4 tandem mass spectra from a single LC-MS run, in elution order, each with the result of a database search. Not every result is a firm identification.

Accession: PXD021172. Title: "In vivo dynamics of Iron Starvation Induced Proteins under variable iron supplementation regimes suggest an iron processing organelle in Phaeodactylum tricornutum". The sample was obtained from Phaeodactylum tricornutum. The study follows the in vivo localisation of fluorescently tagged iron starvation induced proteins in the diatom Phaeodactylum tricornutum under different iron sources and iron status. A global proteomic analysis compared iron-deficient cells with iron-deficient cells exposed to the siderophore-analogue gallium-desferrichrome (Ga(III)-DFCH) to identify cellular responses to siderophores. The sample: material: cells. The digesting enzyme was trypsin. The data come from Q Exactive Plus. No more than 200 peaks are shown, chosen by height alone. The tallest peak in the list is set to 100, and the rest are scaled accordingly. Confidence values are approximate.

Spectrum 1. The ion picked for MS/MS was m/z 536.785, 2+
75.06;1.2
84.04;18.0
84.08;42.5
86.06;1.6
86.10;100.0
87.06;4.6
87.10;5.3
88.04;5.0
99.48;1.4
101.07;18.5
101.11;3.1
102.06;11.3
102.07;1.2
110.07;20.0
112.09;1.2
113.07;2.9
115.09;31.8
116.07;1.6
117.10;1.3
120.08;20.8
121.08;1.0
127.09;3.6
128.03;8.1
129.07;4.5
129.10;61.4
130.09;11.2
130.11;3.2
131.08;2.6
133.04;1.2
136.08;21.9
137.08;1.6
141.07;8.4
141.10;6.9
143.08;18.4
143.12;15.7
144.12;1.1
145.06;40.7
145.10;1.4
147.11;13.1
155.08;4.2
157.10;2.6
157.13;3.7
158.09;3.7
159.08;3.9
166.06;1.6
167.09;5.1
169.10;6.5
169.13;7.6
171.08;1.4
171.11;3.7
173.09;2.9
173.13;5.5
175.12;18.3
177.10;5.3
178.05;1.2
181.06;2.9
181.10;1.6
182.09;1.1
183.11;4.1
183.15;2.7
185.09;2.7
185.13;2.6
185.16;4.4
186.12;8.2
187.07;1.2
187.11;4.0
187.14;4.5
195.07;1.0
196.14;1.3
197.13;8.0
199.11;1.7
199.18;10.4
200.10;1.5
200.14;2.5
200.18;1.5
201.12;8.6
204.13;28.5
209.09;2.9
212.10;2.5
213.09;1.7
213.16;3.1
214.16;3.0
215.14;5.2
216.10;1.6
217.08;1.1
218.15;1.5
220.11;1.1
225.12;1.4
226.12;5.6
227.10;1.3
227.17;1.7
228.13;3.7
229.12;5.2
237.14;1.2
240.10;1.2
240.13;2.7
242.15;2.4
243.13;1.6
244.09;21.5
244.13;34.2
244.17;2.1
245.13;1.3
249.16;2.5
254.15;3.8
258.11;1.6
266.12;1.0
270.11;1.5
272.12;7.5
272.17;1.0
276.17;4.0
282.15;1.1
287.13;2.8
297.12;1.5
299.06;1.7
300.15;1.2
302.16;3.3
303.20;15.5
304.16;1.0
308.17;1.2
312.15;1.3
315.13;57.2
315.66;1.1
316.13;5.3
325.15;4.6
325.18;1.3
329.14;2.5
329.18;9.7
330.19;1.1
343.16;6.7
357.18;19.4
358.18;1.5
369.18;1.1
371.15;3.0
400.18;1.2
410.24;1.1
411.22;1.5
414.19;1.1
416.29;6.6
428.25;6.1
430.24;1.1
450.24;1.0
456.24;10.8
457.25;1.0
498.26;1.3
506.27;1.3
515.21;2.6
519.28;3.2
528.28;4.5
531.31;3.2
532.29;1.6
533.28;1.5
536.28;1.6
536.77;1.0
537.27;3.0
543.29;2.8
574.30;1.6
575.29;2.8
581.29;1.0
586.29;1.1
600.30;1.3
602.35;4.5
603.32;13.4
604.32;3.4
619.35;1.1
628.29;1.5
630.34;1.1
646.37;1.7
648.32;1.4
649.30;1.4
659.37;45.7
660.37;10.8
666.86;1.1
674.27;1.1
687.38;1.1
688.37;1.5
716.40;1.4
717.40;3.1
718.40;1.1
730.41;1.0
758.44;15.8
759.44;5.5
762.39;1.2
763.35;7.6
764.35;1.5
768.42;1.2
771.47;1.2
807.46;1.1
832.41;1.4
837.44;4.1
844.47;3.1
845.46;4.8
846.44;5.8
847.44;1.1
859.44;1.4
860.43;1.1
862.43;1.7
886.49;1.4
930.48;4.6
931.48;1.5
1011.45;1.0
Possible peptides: {"AAD(cam)VGADLVGK": "likely"}
Precursor neutral mass: 1071.555 Da
Peak annotations:
86.10 → immonium L/I
129.10 → y1-H2O
315.13 → b3
659.37 → y7
84.08 → immonium K-NH3
115.09 → a2
204.13 → y2
244.09 → GAD internal
357.18 → GADL internal
143.08 → b2
758.44 → y8
303.20 → y3
147.11 → y1
130.09 → y1-NH3
660.37 → y7 isotope
186.12 → y2-H2O
343.16 → AD(cam)V internal
416.29 → y4
759.44 → y8 isotope
316.13 → b3 isotope
87.10 → immonium L/I isotope
88.04 → immonium D
602.35 → y6
187.11 → y2-NH3
228.13 → VGA internal
130.11 → y1-H2O isotope
531.31 → y5
101.11 → immonium K
287.13 → a3
329.14 → D(cam)VG internal
358.18 → GADL internal isotope
297.12 → b3-H2O
300.15 → ADL internal
400.18 → AD(cam)VG internal
414.19 → b4

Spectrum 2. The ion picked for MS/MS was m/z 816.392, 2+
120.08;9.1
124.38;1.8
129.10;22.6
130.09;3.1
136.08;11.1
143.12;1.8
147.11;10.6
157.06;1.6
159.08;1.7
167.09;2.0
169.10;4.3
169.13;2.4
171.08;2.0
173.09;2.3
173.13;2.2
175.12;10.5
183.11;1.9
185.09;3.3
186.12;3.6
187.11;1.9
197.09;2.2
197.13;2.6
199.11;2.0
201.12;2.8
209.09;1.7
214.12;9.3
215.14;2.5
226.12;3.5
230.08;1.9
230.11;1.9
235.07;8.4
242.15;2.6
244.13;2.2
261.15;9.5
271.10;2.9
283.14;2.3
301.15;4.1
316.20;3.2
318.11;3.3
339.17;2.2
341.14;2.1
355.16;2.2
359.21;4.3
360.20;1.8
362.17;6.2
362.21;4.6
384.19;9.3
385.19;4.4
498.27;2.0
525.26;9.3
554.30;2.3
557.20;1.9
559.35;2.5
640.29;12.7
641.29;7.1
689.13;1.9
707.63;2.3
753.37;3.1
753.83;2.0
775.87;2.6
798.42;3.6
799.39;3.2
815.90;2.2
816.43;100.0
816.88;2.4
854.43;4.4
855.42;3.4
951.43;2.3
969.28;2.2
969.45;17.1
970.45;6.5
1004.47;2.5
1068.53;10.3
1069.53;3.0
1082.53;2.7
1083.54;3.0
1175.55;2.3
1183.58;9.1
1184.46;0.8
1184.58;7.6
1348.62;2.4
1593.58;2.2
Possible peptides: {"VNSM(ox)TIDTIDYTNK via the M+1 peak": "probable"}
Bonds covered: 12 of 13 | Precursor neutral mass: 1630.769 Da (M+1 peak) | Order not shown by the fragments: V1-N2
Peak annotations:
129.10 → y1-H2O
969.45 → y8
640.29 → y5
136.08 → immonium Y
147.11 → y1
261.15 → y2
214.12 → b2
384.19 → b4-CH4SO
525.26 → y4
1183.58 → y10
1184.58 → y10 isotope
641.29 → y5 isotope
970.45 → y8 isotope
362.21 → y3
385.19 → b4-CH4SO isotope
854.43 → y7
301.15 → b3
186.12 → a2
753.37 → y6
130.09 → y1-NH3
1083.54 → y9 isotope
1082.53 → y9
951.43 → y8-H2O
283.14 → b3-H2O
244.13 → y2-NH3
197.09 → b2-NH3

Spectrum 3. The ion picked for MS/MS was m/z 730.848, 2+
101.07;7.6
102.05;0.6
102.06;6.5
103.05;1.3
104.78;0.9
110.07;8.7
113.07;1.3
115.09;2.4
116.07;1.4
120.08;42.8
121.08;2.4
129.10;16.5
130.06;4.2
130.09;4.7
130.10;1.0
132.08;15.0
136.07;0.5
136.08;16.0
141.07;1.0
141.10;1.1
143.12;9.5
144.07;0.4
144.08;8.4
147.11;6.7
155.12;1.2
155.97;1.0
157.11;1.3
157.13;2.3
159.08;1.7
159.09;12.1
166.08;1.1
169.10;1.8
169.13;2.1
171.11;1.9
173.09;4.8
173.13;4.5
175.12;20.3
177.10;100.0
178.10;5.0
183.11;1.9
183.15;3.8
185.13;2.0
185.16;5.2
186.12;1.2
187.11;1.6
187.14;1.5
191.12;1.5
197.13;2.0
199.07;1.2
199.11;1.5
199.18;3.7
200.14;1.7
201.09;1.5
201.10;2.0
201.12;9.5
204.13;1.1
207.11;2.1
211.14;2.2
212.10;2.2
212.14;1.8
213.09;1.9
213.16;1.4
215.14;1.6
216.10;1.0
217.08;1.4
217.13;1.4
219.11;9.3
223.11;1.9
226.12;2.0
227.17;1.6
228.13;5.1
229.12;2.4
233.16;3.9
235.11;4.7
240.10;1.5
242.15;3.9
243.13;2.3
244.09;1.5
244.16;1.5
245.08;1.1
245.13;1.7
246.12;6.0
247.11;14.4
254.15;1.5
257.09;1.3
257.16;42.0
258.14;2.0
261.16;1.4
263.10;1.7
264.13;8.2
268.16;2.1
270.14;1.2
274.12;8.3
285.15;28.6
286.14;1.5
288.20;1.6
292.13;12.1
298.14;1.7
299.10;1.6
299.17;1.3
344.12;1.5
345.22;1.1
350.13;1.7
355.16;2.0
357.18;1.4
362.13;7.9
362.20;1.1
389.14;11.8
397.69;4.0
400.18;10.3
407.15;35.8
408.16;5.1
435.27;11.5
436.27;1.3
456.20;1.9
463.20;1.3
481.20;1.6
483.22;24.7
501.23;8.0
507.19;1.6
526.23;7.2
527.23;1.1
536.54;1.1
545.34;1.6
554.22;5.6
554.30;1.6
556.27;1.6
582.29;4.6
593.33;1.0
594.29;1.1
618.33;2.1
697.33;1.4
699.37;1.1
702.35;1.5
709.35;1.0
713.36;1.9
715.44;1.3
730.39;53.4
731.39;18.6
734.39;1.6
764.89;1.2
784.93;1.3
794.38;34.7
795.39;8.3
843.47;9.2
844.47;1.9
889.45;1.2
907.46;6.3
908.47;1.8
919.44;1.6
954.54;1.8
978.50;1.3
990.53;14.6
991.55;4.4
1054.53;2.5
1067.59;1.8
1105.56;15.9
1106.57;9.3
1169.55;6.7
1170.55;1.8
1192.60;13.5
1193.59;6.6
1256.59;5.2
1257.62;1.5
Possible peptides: {"(cam)-FSDFLPM(ox)DFLR": "probable"}
Bonds covered: 9 of 10 | Precursor neutral mass: 1459.681 Da | Order not shown by the fragments: M7-D8
Peak annotations:
177.10 → a1
730.39 → y6-CH4SO
120.08 → immonium F
407.15 → b3
794.38 → y6
175.12 → y1
731.39 → y6-CH4SO isotope
1105.56 → y9-CH4SO
990.53 → y8-CH4SO
1192.60 → y10-CH4SO
292.13 → b2
389.14 → b3-H2O
435.27 → y3
1106.57 → y9-CH4SO isotope
843.47 → y7-CH4SO
274.12 → b2-H2O
795.39 → y6 isotope
264.13 → a2
526.23 → a4
1169.55 → y9
907.46 → y7
554.22 → b4
1256.59 → y10
408.16 → b3 isotope
178.10 → a1 isotope
235.11 → DF-CO internal
397.69 → y6 2+
233.16 → FL-CO internal
183.15 → LP-CO internal
1054.53 → y8
121.08 → immonium F isotope
211.14 → LP internal
844.47 → y7-CH4SO isotope
908.47 → y7 isotope
1170.55 → y9 isotope
263.10 → DF internal
350.13 → SDF internal
288.20 → y2
507.19 → PM(ox)DF internal
261.16 → FL internal
697.33 → y5
436.27 → y3 isotope
157.11 → y1-H2O
527.23 → a4 isotope

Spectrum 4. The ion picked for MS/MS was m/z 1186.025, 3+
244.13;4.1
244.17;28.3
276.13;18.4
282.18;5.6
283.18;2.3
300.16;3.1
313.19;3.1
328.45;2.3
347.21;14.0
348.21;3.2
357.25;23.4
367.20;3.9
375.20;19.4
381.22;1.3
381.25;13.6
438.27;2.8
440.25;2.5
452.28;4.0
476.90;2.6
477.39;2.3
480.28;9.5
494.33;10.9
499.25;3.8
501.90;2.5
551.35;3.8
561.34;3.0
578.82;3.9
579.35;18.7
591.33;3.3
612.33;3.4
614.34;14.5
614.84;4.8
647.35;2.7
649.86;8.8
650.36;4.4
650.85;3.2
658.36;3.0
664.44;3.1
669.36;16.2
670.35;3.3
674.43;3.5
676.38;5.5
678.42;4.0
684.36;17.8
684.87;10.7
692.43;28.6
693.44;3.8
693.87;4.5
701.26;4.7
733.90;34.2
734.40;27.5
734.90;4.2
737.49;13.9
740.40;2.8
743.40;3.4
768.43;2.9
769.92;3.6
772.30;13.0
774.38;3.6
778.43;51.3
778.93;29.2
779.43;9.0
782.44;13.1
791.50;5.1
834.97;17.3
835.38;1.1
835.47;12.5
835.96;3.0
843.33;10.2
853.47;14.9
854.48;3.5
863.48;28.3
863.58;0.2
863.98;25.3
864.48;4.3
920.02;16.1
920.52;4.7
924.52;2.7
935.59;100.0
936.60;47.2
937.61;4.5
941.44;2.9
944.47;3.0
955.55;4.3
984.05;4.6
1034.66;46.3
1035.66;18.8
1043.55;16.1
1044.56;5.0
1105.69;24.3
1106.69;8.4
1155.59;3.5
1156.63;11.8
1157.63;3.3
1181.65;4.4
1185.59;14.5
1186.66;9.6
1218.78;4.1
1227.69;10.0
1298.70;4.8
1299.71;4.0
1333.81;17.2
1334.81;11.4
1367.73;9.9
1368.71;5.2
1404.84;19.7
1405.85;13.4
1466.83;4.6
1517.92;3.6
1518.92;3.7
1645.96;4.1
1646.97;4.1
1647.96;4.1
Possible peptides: {"FGAVPVSNTAVLAASVALGLAGALADLAVPTPALVLPK via the M+1 peak": "confident"}
Bonds covered: 17 of 37 | Precursor neutral mass: 3555.053 Da (M+1 peak) | Order not shown by the fragments: F1-A3, P5-S7, N8-A10, S15-A23, P30-T31, P32-V35, P37-K38
Peak annotations:
935.59 → y9
936.60 → y9 isotope
1034.66 → y10
244.17 → y2
1105.69 → y11
357.25 → y3
1404.84 → y14
375.20 → b4
1035.66 → y10 isotope
579.35 → PTPALV internal
276.13 → b3
1333.81 → y13
1043.55 → b11
347.21 → a4
737.49 → y7
381.25 → LAVP internal
1405.85 → y14 isotope
1156.63 → b12
1334.81 → y13 isotope
1367.73 → b15-H2O
480.28 → PTPAL internal
1106.69 → y11 isotope
282.18 → PAL internal
1368.71 → b15-NH3
1044.56 → b11 isotope
1298.70 → b14
937.61 → y9 2nd isotope
1218.78 → y12
1299.71 → b14 isotope
367.20 → PTPA internal
499.25 → PVSNT internal
1518.92 → y15 isotope
1517.92 → y15
348.21 → a4 isotope
313.19 → LAGA internal
300.16 → LAD internal
944.47 → b10
658.36 → b7